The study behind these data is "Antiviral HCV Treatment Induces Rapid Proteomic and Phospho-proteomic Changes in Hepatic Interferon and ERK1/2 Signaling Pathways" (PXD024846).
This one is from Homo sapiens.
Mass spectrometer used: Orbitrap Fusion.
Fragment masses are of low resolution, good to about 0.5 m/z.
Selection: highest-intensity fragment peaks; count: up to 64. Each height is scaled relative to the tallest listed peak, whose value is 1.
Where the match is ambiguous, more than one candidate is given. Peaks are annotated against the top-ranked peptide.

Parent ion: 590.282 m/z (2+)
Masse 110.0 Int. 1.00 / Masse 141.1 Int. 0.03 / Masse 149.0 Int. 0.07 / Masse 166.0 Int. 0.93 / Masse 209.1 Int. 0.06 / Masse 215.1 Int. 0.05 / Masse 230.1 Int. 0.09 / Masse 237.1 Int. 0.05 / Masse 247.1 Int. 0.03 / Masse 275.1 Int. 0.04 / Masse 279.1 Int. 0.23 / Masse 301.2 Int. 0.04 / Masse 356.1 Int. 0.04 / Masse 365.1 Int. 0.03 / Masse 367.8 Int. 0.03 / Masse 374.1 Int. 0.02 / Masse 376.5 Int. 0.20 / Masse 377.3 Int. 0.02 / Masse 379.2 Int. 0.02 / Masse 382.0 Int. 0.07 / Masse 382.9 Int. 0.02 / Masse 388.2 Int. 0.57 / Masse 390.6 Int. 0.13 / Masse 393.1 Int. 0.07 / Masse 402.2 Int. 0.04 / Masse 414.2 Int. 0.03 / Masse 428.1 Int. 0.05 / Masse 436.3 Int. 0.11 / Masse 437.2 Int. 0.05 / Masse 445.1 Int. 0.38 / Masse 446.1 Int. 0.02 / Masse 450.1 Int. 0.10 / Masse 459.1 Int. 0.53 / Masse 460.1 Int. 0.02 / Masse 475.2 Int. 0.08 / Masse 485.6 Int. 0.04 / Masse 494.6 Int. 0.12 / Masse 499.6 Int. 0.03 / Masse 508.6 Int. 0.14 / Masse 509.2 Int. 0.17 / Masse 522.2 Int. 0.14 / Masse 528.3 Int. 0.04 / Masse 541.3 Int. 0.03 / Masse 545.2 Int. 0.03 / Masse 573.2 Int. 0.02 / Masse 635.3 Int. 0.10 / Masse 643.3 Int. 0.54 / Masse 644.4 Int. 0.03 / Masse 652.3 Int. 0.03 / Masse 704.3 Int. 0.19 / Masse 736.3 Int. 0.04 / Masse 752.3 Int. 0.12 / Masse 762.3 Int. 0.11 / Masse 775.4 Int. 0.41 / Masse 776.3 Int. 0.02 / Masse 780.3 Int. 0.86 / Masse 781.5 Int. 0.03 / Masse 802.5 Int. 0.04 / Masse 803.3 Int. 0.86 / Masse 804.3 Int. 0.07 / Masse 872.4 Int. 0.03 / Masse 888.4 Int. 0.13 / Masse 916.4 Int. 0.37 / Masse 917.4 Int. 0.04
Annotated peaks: 166.0 -> y(1) +M(+15.99), 279.1 -> y(2) +I, 545.2 -> y(4) +S(+79.97)V, 393.1 -> b(1) +(+229.16)-Y, 522.2 -> b(2) +E, 635.3 -> b(3) +L, 802.5 -> b(4) +S(+79.97), 704.3 -> b(4)-H3PO4, 803.3 -> b(5)-H3PO4, 916.4 -> b(6)-H3PO4, 365.1 -> a(1), 804.3 -> b(5)-H3PO4 iso1, 917.4 -> b(6)-H3PO4 iso1
Leading candidate: (+229.16)-YELS(+79.97)VIM(+15.99)
Estimated confidence: low, 50%
Alternatives: (+229.16)-YEIS(+79.97)VLM(+15.99) (low, 50%)